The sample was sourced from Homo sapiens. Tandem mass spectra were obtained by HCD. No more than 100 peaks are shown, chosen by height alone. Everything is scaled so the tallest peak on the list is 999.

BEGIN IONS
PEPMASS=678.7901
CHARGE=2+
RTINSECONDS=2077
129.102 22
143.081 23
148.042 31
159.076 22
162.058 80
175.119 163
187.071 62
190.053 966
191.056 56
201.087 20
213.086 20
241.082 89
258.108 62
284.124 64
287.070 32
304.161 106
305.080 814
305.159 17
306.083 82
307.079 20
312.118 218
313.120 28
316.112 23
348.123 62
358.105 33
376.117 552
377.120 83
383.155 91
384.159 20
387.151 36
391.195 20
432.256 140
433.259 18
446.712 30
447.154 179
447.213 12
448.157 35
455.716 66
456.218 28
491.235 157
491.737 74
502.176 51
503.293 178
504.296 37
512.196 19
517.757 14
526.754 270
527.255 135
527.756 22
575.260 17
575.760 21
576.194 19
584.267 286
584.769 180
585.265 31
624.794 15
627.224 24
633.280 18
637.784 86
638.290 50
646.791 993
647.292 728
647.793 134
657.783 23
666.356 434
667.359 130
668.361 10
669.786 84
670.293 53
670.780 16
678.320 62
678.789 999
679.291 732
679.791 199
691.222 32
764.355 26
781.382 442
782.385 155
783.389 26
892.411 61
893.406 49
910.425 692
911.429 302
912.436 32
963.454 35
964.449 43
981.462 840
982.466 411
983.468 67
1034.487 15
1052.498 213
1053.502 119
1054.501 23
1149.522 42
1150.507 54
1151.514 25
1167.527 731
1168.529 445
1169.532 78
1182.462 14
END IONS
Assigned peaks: 175.119 [y1], 304.161 [y2], 432.256 [y3], 503.293 [y4], 666.356 [y5], 781.382 [y6], 391.195 [y6^2], 910.425 [y7], 455.716 [y7^2], 981.462 [y8], 491.235 [y8^2], 1052.498 [y9], 526.754 [y9^2], 1167.527 [y10], 584.267 [y10^2], 190.053 [b1], 305.080 [b2], 376.117 [b3], 447.154 [b4], 576.194 [b5], 691.222 [b6], 1182.462 [b10], 764.355 [y6-17], 892.411 [y7-18], 446.712 [y7-18^2], 963.454 [y8-18], 1034.487 [y9-18], 1149.522 [y10-18], 1150.507 [y10-17], 575.260 [y10-18^2], 241.082 [b2-64], 287.070 [b2-18], 312.118 [b3-64], 358.105 [b3-18], 383.155 [b4-64], 512.196 [b5-64], 627.224 [b6-64], 162.058 [a1], 348.123 [a3], 646.791 [p-64^2], 669.786 [p-18^2], 678.789 [p^2], 143.081 [internal-AA], 159.076 [internal-DA-28], 187.071 [internal-DA], 201.087 [internal-AE], 258.108 [internal-DAA], 316.112 [internal-AED], 387.151 [internal-DAAE], 191.056 [b1 isotope], 306.083 [b2 isotope], 313.120 [b3-64 isotope], 377.120 [b3 isotope], 384.159 [b4-64 isotope], 433.259 [y3 isotope], 447.213 [y7-18^2 isotope], 448.157 [b4 isotope], 456.218 [y7^2 isotope], 491.737 [y8^2 isotope], 504.296 [y4 isotope], 527.255 [y9^2 isotope], 527.756 [y9^2 2nd isotope], 575.760 [y10-18^2 isotope], 584.769 [y10^2 isotope], 647.292 [p-64^2 isotope], 647.793 [p-64^2 2nd isotope], 667.359 [y5 isotope], 668.361 [y5 2nd isotope], 670.293 [p-18^2 isotope], 679.291 [p^2 isotope], 679.791 [p^2 2nd isotope], 782.385 [y6 isotope], 783.389 [y6 2nd isotope], 911.429 [y7 isotope], 912.436 [y7 2nd isotope], 964.449 [y8-18 isotope], 982.466 [y8 isotope], 983.468 [y8 2nd isotope], 1053.502 [y9 isotope], 1054.501 [y9 2nd isotope], 1151.514 [y10-17 isotope], 1168.529 [y10 isotope], 1169.532 [y10 2nd isotope]
Peptide: [Acetyl]-M[Oxidation]DAAEDYAKER 99%
PTMs: acetylation on the N-terminus and oxidation on M1 | Molecular formula: C55H85N15O23S | Monoisotopic mass: 1355.5663 Da | Precursor mass error: -0.5 ppm | Bonds covered: 10 of 10 | Taxon: Homo sapiens | Measured neutral mass: 1355.566 Da | Order taken from the database: none